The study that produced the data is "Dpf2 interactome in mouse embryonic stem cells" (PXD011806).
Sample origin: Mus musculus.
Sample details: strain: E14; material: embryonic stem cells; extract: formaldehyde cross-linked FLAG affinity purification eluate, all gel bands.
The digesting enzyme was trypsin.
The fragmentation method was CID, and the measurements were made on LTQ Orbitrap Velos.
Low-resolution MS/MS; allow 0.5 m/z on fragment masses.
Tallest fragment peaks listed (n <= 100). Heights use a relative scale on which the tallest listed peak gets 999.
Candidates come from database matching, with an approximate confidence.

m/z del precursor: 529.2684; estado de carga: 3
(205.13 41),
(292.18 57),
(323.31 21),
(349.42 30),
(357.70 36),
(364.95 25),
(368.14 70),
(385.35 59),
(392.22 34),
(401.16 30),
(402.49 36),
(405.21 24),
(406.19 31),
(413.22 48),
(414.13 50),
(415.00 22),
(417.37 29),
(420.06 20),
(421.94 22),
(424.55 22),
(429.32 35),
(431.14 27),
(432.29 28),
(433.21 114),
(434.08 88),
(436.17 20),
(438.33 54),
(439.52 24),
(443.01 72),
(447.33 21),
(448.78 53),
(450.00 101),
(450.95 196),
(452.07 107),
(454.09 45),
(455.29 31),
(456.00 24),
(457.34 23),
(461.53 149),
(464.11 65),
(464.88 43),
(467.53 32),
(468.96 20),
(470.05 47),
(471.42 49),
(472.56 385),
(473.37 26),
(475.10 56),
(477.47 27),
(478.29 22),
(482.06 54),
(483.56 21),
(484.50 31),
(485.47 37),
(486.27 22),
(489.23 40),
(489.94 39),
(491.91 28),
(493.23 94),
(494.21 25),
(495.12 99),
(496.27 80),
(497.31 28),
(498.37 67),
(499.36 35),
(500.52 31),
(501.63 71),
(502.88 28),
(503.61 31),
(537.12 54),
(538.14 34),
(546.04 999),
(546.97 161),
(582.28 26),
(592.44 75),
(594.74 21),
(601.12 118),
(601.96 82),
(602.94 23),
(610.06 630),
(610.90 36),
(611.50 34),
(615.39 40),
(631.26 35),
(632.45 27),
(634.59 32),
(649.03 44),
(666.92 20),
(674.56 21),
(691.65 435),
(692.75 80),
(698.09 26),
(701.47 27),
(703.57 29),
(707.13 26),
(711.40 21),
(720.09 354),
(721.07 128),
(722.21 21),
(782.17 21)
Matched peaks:
432.29	y3 +RTR
472.56	y8++
546.04	y9++ +F
610.06	y10++ +Q
691.65	y11++ +Y
461.53	y11+++
720.09	y12++ +G
205.13	b2 +FG
368.14	b3 +Y
Proposed sequence: FGYQFTQQGPRTR
How sure: confident
Bond coverage: 6 of 12; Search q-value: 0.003; Protein: Tropomodulin-3 (Tmod3, Q9JHJ0); Residues: 318-330; Protein's organism: Mus musculus